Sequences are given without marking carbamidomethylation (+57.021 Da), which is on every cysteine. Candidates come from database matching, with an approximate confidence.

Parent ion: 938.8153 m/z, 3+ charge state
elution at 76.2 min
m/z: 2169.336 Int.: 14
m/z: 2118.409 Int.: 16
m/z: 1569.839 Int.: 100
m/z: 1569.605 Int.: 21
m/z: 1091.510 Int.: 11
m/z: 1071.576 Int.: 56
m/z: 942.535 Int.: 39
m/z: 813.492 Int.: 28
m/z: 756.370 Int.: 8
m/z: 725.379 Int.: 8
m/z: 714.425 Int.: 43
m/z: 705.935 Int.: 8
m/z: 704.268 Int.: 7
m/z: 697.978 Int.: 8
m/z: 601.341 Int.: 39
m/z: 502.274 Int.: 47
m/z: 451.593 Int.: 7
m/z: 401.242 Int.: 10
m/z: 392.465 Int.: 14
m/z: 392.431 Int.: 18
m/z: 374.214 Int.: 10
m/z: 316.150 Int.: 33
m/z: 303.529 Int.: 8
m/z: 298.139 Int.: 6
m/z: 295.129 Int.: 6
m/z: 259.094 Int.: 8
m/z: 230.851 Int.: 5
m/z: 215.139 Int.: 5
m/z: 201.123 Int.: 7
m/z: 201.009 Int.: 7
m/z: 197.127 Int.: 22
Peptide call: ISDIPTLESTIDCGQIEEVIVQAQR
How sure: 0.90
Modifications: only the fixed ones | Share of listed intensity explained: 56% | Bond coverage: 9 of 24 | Source protein: Putative f1 (G4V672) | Location: 61-85 | Protein's organism: Schistosoma mansoni
Ions assigned: {"y9": 1071.576, "y4": 502.274, "y6": 714.425, "y5": 601.341, "y8": 942.535, "b3": 316.150, "y7": 813.492, "int TL-H2O": 197.127, "y3": 374.214, "int EE": 259.094, "b2": 201.123, "b3-H2O": 298.139, "int TL": 215.139}

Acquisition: The sample material stems from Schistosoma mansoni. The sample: material: esophageal fragment; time: adult, 45 days after mouse infection. Proteolysis: trypsin.